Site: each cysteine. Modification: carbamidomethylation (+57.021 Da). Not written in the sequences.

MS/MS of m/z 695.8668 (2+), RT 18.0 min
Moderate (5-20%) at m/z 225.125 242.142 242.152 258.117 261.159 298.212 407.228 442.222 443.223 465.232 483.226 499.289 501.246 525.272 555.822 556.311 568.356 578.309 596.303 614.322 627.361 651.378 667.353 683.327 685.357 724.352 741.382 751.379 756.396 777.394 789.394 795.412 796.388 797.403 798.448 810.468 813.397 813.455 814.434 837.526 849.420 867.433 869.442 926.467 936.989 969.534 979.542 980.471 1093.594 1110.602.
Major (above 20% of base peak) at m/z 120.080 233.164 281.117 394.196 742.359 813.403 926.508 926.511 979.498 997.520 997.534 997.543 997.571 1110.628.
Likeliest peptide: IQEATAQALALFD (prob. 99%)
Modified residues: none
Molecular formula: C62H99N15O21
Monoisotopic mass: 1389.7140 Da
Precursor mass error: +3.6 ppm
Matched intensity: 48%
Cleavages seen: 8 of 12
Measured neutral mass: 1389.719 Da
Fragment annotation:
- F immonium, 120.080
- b2-NH3, 225.125
- int. LF-CO, 233.164
- b2, 242.152
- int. LF, 261.159
- y2, 281.117
- int. LAL, 298.212
- y3, 394.196
- b4, 442.222
- y4, 465.232
- b5-H2O, 525.272
- y5, 578.309
- b6-H2O, 596.303
- b6, 614.322
- b7-H2O, 724.352
- b7, 742.359
- b8-H2O, 795.412
- b8-NH3, 796.388
- b8, 813.403
- b9, 926.508
- a10, 969.534
- b10, 997.534
- b11-NH3, 1093.594
- b11, 1110.628

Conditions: Material from Pseudomonas syringae was analysed. Digestion enzyme: trypsin. Which instrument? TripleTOF 5600.